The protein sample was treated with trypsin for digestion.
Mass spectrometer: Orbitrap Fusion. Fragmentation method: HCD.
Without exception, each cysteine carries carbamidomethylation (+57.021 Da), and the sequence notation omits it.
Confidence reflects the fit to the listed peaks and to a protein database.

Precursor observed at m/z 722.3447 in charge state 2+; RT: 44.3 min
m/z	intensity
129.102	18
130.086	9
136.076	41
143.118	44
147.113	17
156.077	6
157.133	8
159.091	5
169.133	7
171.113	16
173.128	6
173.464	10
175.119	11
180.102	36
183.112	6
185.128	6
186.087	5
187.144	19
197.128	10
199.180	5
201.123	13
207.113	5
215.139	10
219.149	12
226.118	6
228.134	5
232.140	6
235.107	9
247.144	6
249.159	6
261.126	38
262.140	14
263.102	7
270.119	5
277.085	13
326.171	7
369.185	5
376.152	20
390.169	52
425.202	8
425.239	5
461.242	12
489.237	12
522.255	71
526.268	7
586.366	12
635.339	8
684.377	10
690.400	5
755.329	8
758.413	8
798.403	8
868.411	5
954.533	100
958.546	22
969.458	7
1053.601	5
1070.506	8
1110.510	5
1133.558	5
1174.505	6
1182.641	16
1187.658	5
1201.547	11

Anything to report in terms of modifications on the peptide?
Yes. Mods: oxidation on M6.

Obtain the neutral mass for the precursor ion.
The value is 1442.675 Da, the product of (m/z − 1.00728) and 2.

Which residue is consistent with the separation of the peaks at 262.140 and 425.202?
They sit 163.062 apart, and that matches tyrosine (Y) (residue mass 163.063).

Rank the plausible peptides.
#1 GIVDNM[+15.9949]YLPYDK (confidence 99%)

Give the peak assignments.
- 522.255: y4
- 143.118: a2
- 136.076: imm. Y
- 376.152: int. PYD
- 129.102: y1-H2O
- 147.113: y1
- 171.113: b2
- 262.140: y2
- 489.237: int. LPYD
- 130.086: y1-NH3
- 635.339: y5
- 798.403: y6
- 425.202: y3
- 1174.505: y9
- 1110.510: y9-CH4SO

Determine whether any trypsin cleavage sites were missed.
None present.

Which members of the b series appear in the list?
b2.

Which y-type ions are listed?
y1, y2, y3, y4, y5, y6 and y9.

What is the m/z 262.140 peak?
That's y2 at m/z 262.140, in other words the last 2 residues (DK), charge 1+.